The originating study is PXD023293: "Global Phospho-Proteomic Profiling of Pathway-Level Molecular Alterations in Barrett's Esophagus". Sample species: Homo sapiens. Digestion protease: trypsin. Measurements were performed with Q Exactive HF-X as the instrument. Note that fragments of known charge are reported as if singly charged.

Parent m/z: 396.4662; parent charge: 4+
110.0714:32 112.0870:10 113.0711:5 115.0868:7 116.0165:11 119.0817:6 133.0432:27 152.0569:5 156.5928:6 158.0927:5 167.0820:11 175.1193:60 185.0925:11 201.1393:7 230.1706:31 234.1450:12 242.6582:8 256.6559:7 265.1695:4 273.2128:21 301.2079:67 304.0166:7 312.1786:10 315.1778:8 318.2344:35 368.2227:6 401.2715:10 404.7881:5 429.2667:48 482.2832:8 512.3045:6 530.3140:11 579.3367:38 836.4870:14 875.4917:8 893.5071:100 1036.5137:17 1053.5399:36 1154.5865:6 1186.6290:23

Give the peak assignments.
110.0714 H immonium, 112.0870 R-NH3 immonium, 133.0432 C(cam) immonium, 156.5928 y2²⁺, 158.0927 y1-NH3, 175.1193 y1, 230.1706 cleaved tag, 273.2128 a1, 301.2079 b1, 312.1786 y2, 315.1778 int(GTR), 368.2227 y6²⁺, 401.2715 a2, 429.2667 b2, 482.2832 y4, 512.3045 b3-H2O, 530.3140 b3, 579.3367 y5, 836.4870 y7, 875.4917 y8-H2O, 893.5071 y8, 1036.5137 y9-NH3, 1053.5399 y9, 1154.5865 y10

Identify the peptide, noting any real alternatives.
[+229.1629]-AQTC[+57.0215]GTRPGLHR (0.99)